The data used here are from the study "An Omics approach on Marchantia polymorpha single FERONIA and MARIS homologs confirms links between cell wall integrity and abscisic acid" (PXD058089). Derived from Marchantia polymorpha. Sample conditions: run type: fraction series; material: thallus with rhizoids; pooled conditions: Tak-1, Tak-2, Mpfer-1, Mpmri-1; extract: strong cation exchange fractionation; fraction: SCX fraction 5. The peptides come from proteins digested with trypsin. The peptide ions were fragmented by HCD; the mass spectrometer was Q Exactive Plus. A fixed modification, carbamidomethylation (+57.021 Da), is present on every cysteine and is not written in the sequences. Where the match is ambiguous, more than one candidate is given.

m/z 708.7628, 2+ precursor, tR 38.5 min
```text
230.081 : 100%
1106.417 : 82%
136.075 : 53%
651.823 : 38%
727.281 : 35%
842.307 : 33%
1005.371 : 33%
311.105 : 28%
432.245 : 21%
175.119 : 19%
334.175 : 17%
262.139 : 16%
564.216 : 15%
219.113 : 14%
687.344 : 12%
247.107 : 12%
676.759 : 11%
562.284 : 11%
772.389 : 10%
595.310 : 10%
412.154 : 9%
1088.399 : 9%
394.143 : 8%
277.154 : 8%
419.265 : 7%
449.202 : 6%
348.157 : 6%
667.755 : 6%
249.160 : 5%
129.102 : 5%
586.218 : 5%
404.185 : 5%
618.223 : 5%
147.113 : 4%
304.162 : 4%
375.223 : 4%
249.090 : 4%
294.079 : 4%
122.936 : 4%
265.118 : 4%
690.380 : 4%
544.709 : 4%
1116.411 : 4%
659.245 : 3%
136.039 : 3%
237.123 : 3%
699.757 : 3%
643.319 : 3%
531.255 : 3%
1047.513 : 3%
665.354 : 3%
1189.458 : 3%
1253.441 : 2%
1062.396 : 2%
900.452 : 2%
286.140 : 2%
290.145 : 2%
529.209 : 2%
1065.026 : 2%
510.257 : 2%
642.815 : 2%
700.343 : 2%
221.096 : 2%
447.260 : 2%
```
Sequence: YM[Oxidation]TYDYCNDR [secure, 99%]
Mods: oxidation on M2
Formula: C59H81N15O22S2
Calculated monoisotopic mass: 1415.5122 Da
Matched intensity: 52%
Bonds covered: 8 of 9
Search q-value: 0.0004
Organism: Marchantia polymorpha
Annotated peaks: 136.08 immonium Y; 175.12 y1; 221.10 internal M[Oxidation]T-CO; 237.12 internal TY-CO; 247.11 b2-CH4SO; 249.09 internal M[Oxidation]T; 265.12 internal TY; 290.15 y2; 311.11 b2; 348.16 b3-CH4SO; 394.14 b3-H2O; 404.19 y3; 412.15 b3; 544.71 y8-H2O(2+); 564.22 y4; 618.22 y9-H2O(2+); 676.76 parent-CH4SO(2+); 699.76 parent-H2O(2+); 727.28 y5; 842.31 y6; 1005.37 y7; 1088.40 y8-H2O; 1106.42 y8; 1189.46 y9-CH4SO